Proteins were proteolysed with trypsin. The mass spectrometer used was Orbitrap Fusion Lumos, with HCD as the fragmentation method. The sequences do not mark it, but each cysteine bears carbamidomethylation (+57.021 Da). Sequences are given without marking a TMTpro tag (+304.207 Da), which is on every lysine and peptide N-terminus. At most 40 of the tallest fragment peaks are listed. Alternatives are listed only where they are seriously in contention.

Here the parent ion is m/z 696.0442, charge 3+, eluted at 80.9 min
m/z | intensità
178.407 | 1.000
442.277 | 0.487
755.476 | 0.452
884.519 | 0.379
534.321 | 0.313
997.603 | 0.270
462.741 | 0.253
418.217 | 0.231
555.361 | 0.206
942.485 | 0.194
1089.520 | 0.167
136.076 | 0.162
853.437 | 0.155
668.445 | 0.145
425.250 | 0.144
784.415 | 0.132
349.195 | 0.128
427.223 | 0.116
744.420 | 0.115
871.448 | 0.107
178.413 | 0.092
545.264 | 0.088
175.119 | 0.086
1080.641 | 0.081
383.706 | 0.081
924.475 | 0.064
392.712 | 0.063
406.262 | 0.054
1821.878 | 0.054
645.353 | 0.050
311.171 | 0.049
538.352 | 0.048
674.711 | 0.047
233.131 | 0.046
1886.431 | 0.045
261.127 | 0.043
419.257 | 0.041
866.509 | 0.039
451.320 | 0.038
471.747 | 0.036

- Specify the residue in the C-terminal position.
  That is arginine (R).

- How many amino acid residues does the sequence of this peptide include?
  Its length is 16 residues.

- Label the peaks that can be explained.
  175.119 = y1 | 442.277 = y4 | 555.361 = y5 | 668.445 = y6 | 755.476 = y7 | 884.519 = y8 | 997.603 = y9 | 406.262 = b1 | 534.321 = b2 | 784.415 = b4 | 871.448 = b5 | 942.485 = b6 | 1089.520 = b7 | 425.250 = y4-NH3 | 866.509 = y8-H2O | 1080.641 = y10-CH4SO | 853.437 = b5-H2O | 924.475 = b6-H2O | 674.711 = prec-CH4SO+++ | 233.131 = M[Oxidation]L-CO internal | 261.127 = M[Oxidation]L internal | 136.076 = imm Y

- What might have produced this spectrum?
  TQYSSAM[Oxidation]LESLLPGIR
Certainty: near certain

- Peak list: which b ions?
  b1, b2, b4, b5, b6 and b7.

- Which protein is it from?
  Puromycin-sensitive aminopeptidase (NPEPPS, P55786), residues 591 to 606.